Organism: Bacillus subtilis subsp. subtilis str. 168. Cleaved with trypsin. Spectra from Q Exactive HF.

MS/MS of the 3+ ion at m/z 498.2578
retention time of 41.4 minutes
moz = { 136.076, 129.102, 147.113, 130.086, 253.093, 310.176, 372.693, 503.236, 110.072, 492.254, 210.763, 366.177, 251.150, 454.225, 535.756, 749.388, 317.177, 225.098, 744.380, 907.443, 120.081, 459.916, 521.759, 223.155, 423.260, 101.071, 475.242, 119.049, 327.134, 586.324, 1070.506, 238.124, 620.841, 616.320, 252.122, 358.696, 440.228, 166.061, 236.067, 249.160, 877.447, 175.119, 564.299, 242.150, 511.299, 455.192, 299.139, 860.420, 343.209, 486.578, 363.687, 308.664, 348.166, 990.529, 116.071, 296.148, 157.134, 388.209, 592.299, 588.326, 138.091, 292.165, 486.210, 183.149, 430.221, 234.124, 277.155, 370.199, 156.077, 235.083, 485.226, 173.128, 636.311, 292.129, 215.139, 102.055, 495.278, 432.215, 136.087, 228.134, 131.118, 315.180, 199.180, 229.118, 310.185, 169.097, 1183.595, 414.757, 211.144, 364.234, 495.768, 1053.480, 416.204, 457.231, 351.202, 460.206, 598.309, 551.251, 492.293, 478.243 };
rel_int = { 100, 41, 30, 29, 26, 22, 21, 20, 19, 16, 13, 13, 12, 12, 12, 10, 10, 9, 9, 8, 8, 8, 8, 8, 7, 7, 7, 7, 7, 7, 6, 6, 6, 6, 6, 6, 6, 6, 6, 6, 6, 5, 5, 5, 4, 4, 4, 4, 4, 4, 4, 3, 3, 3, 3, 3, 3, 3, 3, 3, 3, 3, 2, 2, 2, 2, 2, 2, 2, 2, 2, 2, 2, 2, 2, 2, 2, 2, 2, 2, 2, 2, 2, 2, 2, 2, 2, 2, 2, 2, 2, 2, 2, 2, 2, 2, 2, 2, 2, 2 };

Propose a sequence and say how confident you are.
DHIHLQYYIYK - confident, 99%

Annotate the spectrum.
ion	m/z
immonium Y	136.076
y1-H2O+	129.102
y1+	147.113
y1-NH3+	130.086
b2+	253.093
y2+	310.176
b6++	372.693
b4+	503.236
immonium H	110.072
parent-H2O+++	492.254
b3+	366.177
internal-HI	251.150
b7++	454.225
b8++	535.756
y5+	749.388
a2+	225.098
b6+	744.380
b7+	907.443
y10+++	459.916
internal-HI-CO	223.155
y3+	423.260
immonium Q	101.071
a4+	475.242
internal-YY	327.134
y4+	586.324
b8+	1070.506
y9++	620.841
b5+	616.320
b4++	252.122
internal-YI-CO	249.160
y6+	877.447
y8++	564.299
internal-LQ	242.150
internal-QYY	455.192
internal-YY-CO	299.139
y6-NH3+	860.420
b6-H2O++	363.687
b5++	308.664
b3-H2O+	348.166
y7+	990.529
internal-HIH	388.209
b9++	592.299
a5+	588.326
y2-H2O+	292.165
internal-YI	277.155
b2-H2O+	235.083
b4-H2O+	485.226
internal-QY	292.129
b9+	1183.595
internal-IHL	364.234
y7++	495.768
b8-NH3+	1053.480
b5-H2O+	598.309
internal-IHLQ	492.293